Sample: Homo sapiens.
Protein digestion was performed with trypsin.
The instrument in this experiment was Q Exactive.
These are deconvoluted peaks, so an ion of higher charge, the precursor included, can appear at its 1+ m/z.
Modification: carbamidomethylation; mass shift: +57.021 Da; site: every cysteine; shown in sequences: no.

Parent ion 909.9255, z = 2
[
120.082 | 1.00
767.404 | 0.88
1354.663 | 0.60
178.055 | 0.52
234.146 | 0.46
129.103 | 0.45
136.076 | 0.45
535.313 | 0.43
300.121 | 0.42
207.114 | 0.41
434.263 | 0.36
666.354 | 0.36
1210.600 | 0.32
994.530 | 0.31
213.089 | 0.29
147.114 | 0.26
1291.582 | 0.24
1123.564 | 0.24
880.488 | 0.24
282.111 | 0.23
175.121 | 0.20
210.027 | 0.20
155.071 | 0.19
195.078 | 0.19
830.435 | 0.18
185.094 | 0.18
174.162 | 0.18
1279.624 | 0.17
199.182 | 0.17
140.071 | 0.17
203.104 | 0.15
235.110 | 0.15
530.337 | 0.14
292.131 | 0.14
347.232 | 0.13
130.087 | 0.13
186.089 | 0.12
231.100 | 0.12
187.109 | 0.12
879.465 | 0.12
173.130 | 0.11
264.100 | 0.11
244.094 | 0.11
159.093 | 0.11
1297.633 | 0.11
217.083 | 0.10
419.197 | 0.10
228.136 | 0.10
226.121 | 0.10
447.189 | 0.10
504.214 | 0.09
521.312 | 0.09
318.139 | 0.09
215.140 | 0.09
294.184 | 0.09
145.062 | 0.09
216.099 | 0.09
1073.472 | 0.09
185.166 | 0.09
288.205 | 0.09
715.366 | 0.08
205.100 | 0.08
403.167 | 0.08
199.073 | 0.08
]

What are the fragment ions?
147.114 -> y_1; 234.146 -> y_2; 347.232 -> y_3; 434.263 -> y_4; 535.313 -> y_5; 666.354 -> y_6; 767.404 -> y_7; 880.488 -> y_8; 994.530 -> y_9; 1123.564 -> y_10; 1210.600 -> y_11; 1297.633 -> y_12; 1354.663 -> y_13; 231.100 -> b_2; 129.103 -> y_1-H2O; 130.087 -> y_1-NH3; 1279.624 -> y_12-H2O; 213.089 -> b_2-H2O; 300.121 -> b_3-H2O; 447.189 -> b_4-H2O; 504.214 -> b_5-H2O; 203.104 -> a_2; 145.062 -> internal-GS; 199.073 -> internal-SE-H2O; 205.100 -> internal-FG; 207.114 -> internal-SF-CO; 215.140 -> internal-IT; 216.099 -> internal-EN-CO; 217.083 -> internal-SE; 228.136 -> internal-NI; 235.110 -> internal-SF; 244.094 -> internal-EN; 292.131 -> internal-SFG; 120.082 -> immonium F

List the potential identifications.
* ETSFGSSENITMTSLSK (confidence 0.99)